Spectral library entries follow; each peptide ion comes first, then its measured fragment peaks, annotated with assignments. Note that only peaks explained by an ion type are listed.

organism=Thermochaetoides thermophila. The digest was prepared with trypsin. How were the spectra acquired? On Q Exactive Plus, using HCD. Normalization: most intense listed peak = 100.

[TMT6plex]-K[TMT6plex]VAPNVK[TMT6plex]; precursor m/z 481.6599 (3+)
212.102/5 int. PN
230.170/38 cleaved tag
294.217/20 b1^2+
311.170/2 int. PNV
335.210/3 y4-NH3^2+
343.723/12 y4^2+
343.751/38 b2^2+
376.274/38 y1
379.269/98 b3^2+
475.344/17 y2
475.984/19 precursor-NH3^3+
484.816/23 b5^2+
534.351/10 b6^2+
572.364/3 y3-NH3
587.426/11 b1
589.386/20 y3
658.502/3 a2
669.416/2 y4-NH3
686.438/100 y4
686.496/10 b2
729.538/4 a3
757.474/21 y5
757.534/14 b3
856.543/10 y6
968.630/5 b5
1067.698/3 b6
Probability: 99%

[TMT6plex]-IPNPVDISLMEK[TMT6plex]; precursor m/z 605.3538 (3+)
104.053/2 immonium M
169.133/6 int. PV-CO
173.128/3 int. IS-CO
183.112/1 int. IS-H2O
197.128/1 int. PV
201.123/5 int. IS
212.102/3 int. PN
229.117/1 int. DI
230.169/10 cleaved tag
261.089/1 int. ME
298.138/4 int. DIS-H2O
312.154/17 int. PVD
315.258/2 a1
316.149/2 int. DIS
318.682/2 y3^2+
343.253/15 b1
376.274/31 y1
440.305/1 b2
487.307/4 y2-H2O
505.317/42 y2
523.250/3 int. PNPVD
526.354/2 a3
554.348/100 b3
618.349/2 y3-H2O
636.357/59 y3
722.474/2 a5
749.441/20 y4
750.464/12 b5
818.466/2 y5-H2O
836.473/23 y5
865.496/38 b6
949.558/5 y6
978.578/3 b7
1047.601/15 b8-H2O
1064.584/16 y7
1178.699/1 b9
Probability: 99%

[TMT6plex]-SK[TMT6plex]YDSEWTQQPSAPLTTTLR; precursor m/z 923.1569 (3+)
101.071/3 immonium Q
159.091/3 immonium W
175.119/5 y1
230.112/2 int. TQ
230.170/7 cleaved tag
238.118/3 int. PSA-H2O
256.128/2 int. PSA
257.123/2 int. QQ
288.201/1 y2
389.249/2 y3
401.244/2 y7^2+
476.778/25 b4^2+
490.297/2 y4
520.294/2 b5^2+
528.806/4 y10^2+
583.827/4 y11-H2O^2+
584.815/21 b6^2+
591.346/4 y5
677.854/19 b7^2+
704.429/2 y6
719.373/14 b8-H2O^2+
728.378/21 b8^2+
783.402/13 b9-H2O^2+
784.460/2 y7-NH3
791.907/4 y14-NH3^2+
792.408/29 b9^2+
800.419/3 y14^2+
801.483/24 y7
847.430/3 b10-H2O^2+
847.929/5 b10-NH3^2+
855.936/3 y15-H2O^2+
856.436/33 b10^2+
872.519/7 y8
917.156/3 precursor-H2O^3+
917.482/12 precursor-NH3^3+
939.468/2 b12-H2O^2+
948.477/2 b12^2+
952.548/7 b4
959.553/11 y9
975.488/2 b13-NH3^2+
1038.592/3 y10-H2O
1039.583/5 b5
1056.602/100 y10
1140.631/2 a6
1167.633/7 y11-NH3
1168.625/13 b6
1184.663/13 y11
1295.696/4 y12-NH3
1312.719/6 y12
1326.703/3 a7
1354.708/5 b7
1413.766/5 y13
1427.747/2 a8
1437.733/2 b8-H2O
1455.754/4 b8
1583.814/2 b9
1711.867/2 b10
Probability: 99%

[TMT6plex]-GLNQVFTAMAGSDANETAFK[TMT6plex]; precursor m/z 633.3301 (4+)
104.052/2 immonium M
120.080/33 immonium F
145.097/4 int. TA-CO
173.092/7 int. TA
175.090/4 int. AM-CO
203.065/2 int. SD
203.084/6 int. AM
216.097/2 int. AGS
226.082/5 int. NE-H2O
230.169/6 cleaved tag
231.112/16 int. FT-H2O
242.077/5 int. GSD-H2O
244.092/4 int. NE
249.122/4 int. FT
260.087/3 int. GSD
262.175/3 y2^2+
302.149/6 int. FTA-H2O
320.160/2 int. FTA
327.128/3 int. NET-H2O
331.123/5 int. AGSD
345.139/2 int. NET
375.169/2 int. TAMA
376.274/46 y1
400.274/10 b2
430.156/2 int. DANE
514.317/19 b3
523.343/91 y2
594.380/63 y3
614.381/7 a4
642.376/100 b4
677.418/2 y4-H2O
695.427/45 y4
713.448/9 a5
724.421/4 b5-NH3
741.444/64 b5
806.459/8 y5-H2O
824.469/15 y5
888.513/18 b6
920.498/4 y6-H2O
938.513/12 y6
971.550/8 b7-H2O
989.559/10 b7
1009.548/7 y7
1042.587/4 b8-H2O
1060.596/18 b8
1124.579/4 y8
1191.639/4 b9
1211.608/2 y9
1262.672/3 b10
1268.624/6 y10
1339.667/2 y11
Probability: 99%

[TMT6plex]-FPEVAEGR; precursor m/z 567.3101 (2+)
112.087/5 immonium R-NH3
120.081/3 immonium F
158.092/10 y1-NH3
173.092/2 int. AE-CO
175.119/20 y1
199.108/2 int. PE-CO
201.087/2 int. AE
215.114/9 y2-NH3
227.102/7 int. PE
230.170/63 cleaved tag
232.140/49 y2
326.170/6 int. PEV
344.157/3 y3-NH3
349.243/30 a1
361.181/2 y3
377.238/51 b1
379.195/3 y7^2+
397.207/4 int. PEVA
415.193/2 y4-NH3
432.219/3 y4
474.290/2 b2
526.250/4 int. PEVAE
531.288/20 y5
558.307/6 precursor-H2O^2+
575.338/5 a3
603.333/28 b3
660.329/4 y6
674.411/5 a4
684.392/2 b4-H2O
702.402/25 b4
739.372/1 y7-H2O
740.356/6 y7-NH3
745.443/3 a5
757.383/100 y7
773.438/22 b5
874.485/7 a6
902.481/27 b6
Probability: 99%

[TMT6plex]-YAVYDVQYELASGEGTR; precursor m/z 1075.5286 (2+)
112.086/2 immonium R-NH3
136.075/6 immonium Y
158.092/3 y1-NH3
175.119/17 y1
228.133/2 int. VQ
230.170/59 cleaved tag
259.139/3 y2-NH3
276.165/2 y2
279.097/2 int. YD
293.111/2 int. YE
316.160/5 y3-NH3
333.187/26 y3
343.161/1 int. DVQ
365.237/25 a1
378.165/2 int. VYD
393.232/56 b1
421.170/2 int. QYE
436.274/13 a2
445.202/2 y4-NH3
449.202/2 int. AVYD
462.229/2 y4
464.269/76 b2
502.224/3 y5-NH3
506.223/2 int. YDVQ
519.250/6 y5
535.343/15 a3
563.337/65 b3
588.270/2 y6-H2O
589.257/5 y6-NH3
606.283/12 y6
660.293/3 y7-NH3
677.319/13 y7
698.405/5 a4
726.401/23 b4
773.379/2 y8-NH3
790.404/27 y8
841.428/100 b5
901.431/2 y9-H2O
912.504/3 a6
919.447/13 y9
940.496/27 b6
1066.526/19 precursor-H2O^2+
1068.554/28 b7
1082.508/23 y10
1192.562/4 y11-H2O
1193.544/6 y11-NH3
1203.620/2 a8
1210.567/22 y11
1231.617/8 b8
1291.622/2 y12-H2O
1309.635/63 y12
1332.665/2 a9
1360.660/16 b9
1407.638/2 y13-NH3
1424.662/19 y13
1473.736/5 b10
1544.775/2 b11
1587.725/14 y14
1686.788/2 y15
1757.833/2 y16
Probability: 99%